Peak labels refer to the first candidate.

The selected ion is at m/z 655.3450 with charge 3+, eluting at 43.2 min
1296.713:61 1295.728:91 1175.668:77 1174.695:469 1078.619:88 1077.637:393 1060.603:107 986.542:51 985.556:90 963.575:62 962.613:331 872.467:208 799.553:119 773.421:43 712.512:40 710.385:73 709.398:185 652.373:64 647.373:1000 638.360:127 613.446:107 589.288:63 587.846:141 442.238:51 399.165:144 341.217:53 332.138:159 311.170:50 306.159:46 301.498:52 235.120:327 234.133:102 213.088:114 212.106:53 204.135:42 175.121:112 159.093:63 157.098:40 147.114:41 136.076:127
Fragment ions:
147.114 → y_1
442.238 → y_3
652.373 → y_5
709.398 → y_6
872.467 → y_7
985.556 → y_8
1295.728 → y_11
157.098 → b_2
136.076 → Y immonium
159.093 → W immonium
Peptide matches:
1. VGNPWDPNVLYGPLH[+57.0215]TK - more likely than not
Observed mass: 1963.013 Da

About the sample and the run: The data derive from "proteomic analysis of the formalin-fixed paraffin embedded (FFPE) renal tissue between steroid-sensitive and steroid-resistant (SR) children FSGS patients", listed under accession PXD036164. Species: Homo sapiens. Sample conditions: material: kidney biopsy, formalin-fixed paraffin-embedded; clinical group: focal segmental glomerulosclerosis (children). Protease used: trypsin. Fragmentation was carried out by HCD, with Q Exactive HF as the instrument.